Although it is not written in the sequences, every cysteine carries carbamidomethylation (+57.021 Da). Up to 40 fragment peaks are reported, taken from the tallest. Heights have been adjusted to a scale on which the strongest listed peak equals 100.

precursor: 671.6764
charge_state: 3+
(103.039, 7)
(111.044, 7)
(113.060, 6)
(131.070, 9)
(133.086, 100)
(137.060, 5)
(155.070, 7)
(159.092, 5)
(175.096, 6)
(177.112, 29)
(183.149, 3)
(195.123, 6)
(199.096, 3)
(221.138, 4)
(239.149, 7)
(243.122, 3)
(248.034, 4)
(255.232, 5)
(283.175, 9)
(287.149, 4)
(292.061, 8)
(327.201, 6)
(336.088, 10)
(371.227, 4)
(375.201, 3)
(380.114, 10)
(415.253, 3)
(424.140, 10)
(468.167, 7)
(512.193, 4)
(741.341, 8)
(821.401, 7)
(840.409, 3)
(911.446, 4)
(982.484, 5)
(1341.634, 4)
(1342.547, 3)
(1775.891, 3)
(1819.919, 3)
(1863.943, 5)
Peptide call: M[Oxidation]LGGFLWPLAAVGEYTSGK
Probability: 0.90
Other candidates: none in contention
Elemental formula: C94H141N21O26S | Calculated mass: 2012.0077 Da | Stretches of unproven order: M1-W7, P8-L9, G13-K19
Peak labels: imm. W (159.092) | y7 (741.341) | b7 (821.401) | y8 (840.409) | y9 (911.446) | y10 (982.484)

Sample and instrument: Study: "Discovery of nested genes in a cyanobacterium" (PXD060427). Organism of origin: Synechocystis sp. PCC 6803. Digestion protease: trypsin. MS used: Q Exactive HF. Fragments with a clear isotope pattern were recalculated as singly charged ions.